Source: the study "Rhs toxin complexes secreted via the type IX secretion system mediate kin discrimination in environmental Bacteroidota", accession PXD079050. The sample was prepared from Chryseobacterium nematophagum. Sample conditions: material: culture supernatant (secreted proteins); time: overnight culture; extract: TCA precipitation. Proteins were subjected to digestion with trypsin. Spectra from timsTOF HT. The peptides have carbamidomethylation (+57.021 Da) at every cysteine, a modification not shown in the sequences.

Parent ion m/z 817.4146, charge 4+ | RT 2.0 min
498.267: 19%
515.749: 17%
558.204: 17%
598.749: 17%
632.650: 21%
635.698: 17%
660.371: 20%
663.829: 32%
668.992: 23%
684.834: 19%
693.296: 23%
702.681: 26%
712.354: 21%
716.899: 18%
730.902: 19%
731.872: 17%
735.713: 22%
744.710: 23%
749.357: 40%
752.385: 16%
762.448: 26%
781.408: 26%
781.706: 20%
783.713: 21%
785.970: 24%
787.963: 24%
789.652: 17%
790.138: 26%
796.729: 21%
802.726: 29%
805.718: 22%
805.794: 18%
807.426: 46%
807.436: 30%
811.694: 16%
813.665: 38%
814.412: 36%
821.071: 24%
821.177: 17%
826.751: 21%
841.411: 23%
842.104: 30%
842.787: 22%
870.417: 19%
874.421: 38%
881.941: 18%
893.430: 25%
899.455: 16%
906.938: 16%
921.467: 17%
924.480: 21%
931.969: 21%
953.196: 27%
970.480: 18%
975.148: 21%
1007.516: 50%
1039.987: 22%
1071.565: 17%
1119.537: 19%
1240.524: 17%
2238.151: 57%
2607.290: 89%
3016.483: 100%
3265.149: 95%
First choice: IHCSSGTTGKPTVVGYTKEDIDLFSEVVAR
Reliability: fairly confident, 90%
Elemental formula: C142H228N38O48S
Calculated mass: 3265.6289 Da
Error: +0.1 ppm
Share of listed intensity explained: 26%
Bond coverage: 8 of 29
Peak assignments: 660.371: y6 | 663.829: b13++ | 744.710: b21+++ | 752.385: y13-NH3++ | 807.436: y7 | 814.412: b16-H2O++ | 842.104: y23+++ | 921.467: y16++ | 2238.151: y20 | 2607.290: b24 | 3016.483: y28